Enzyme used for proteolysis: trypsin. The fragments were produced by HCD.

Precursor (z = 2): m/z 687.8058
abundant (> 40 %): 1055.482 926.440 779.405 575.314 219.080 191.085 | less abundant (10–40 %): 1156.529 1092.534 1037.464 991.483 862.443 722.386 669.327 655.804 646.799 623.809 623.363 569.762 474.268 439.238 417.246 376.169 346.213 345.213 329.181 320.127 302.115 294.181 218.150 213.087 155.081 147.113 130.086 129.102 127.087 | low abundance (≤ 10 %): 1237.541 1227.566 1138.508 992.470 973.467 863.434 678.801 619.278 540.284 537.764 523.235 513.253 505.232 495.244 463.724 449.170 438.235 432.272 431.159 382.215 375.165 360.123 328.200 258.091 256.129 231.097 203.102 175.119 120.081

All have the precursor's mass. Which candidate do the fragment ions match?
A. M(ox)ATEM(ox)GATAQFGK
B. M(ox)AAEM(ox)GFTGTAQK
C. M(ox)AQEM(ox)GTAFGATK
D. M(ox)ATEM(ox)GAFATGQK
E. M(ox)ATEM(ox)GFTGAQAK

Pick E, M(ox)ATEM(ox)GFTGAQAK. For the b and y ions, the match counts are 11 for A, 5 for B, 4 for C, 11 for D and 16 for E.

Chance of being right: 99%
Fragment annotation:
| m/z | ion |
|---|---|
| 120.081 | imm(F) |
| 129.102 | y1-H2O |
| 130.086 | y1-NH3 |
| 147.113 | y1 |
| 155.081 | b2-CH4SO |
| 191.085 | a2 |
| 203.102 | int TE-CO |
| 213.087 | int TE-H2O |
| 218.150 | y2 |
| 219.080 | b2 |
| 231.097 | int TE |
| 256.129 | b3-CH4SO |
| 302.115 | b3-H2O |
| 320.127 | b3 |
| 328.200 | y3-H2O |
| 329.181 | y3-NH3 |
| 346.213 | y3 |
| 417.246 | y4 |
| 431.159 | b4-H2O |
| 449.170 | b4 |
| 463.724 | y9^2 |
| 474.268 | y5 |
| 569.762 | y11-H2O^2 |
| 575.314 | y6 |
| 655.804 | p-CH4SO^2 |
| 678.801 | p-H2O^2 |
| 722.386 | y7 |
| 779.405 | y8 |
| 862.443 | y9-CH4SO |
| 926.440 | y9 |
| 991.483 | y10-CH4SO |
| 1037.464 | y10-H2O |
| 1055.482 | y10 |
| 1092.534 | y11-CH4SO |
| 1156.529 | y11 |
| 1227.566 | y12 |